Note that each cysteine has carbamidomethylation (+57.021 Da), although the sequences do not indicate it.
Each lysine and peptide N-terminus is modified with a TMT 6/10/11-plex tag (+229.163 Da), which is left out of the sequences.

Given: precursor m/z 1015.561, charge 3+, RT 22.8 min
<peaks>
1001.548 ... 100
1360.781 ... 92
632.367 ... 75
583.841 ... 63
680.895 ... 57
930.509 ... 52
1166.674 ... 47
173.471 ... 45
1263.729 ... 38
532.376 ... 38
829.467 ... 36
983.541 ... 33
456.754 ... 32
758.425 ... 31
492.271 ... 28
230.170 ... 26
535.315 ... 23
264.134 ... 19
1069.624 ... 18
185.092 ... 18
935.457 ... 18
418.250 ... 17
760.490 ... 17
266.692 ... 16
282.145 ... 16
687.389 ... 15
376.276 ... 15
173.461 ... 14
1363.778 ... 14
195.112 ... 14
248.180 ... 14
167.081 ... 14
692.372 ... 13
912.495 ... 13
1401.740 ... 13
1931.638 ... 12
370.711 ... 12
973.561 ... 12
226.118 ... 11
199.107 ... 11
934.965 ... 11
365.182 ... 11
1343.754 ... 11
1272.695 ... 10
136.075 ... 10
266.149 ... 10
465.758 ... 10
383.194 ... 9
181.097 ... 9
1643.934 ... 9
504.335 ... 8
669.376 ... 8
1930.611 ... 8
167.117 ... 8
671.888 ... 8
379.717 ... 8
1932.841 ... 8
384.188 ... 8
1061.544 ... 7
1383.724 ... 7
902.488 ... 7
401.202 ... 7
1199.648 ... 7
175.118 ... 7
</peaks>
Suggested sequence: STPATAATAPTTTPSVPPPPPDLDKR
Reliability: 99%
Modified residues: only the fixed ones
Formula: C129[13C]8H224N32[15N]2O43
Monoisotopic mass: 3043.6596 Da
Cleavages seen: 15 of 25
Protein's organism: Chaetomium thermophilum
Precursor neutral mass: 3043.661 Da
Interpreted peaks:
175.118 → y(1)
532.376 → y(2)
266.692 → y(2)++
760.490 → y(4)
1069.624 → y(7)
535.315 → y(7)++
1166.674 → y(8)
583.841 → y(8)++
1263.729 → y(9)
632.367 → y(9)++
1360.781 → y(10)
680.895 → y(10)++
1643.934 → y(13)
418.250 → b(2)
687.389 → b(5)
758.425 → b(6)
829.467 → b(7)
930.509 → b(8)
1001.548 → b(9)
1199.648 → b(11)
1401.740 → b(13)
1343.754 → y(10)-NH3
671.888 → y(10)-H2O++
669.376 → b(5)-H2O
912.495 → b(8)-H2O
983.541 → b(9)-H2O
1383.724 → b(13)-H2O
167.081 → int(PS-H2O)
167.117 → int(PP-CO)
181.097 → int(TP-H2O)
185.092 → int(PS)
195.112 → int(PP)
199.107 → int(TP)
401.202 → int(PTTT)
230.170 → intact tag

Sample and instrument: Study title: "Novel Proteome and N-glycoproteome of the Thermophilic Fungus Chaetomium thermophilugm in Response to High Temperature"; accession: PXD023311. The sample material stems from Thermochaetoides thermophila. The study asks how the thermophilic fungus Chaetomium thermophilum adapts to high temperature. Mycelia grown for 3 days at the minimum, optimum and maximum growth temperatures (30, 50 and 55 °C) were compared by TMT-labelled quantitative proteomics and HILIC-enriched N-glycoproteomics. Sample conditions: strain: CGMCC 3.17990; material: mycelium; medium: CCM medium; time: 3 days growth; temperature: 30, 50 and 55 °C mixed in one TMT set; fraction: 4. Enzyme: trypsin. Instrument: Q Exactive Plus (fragmentation by HCD).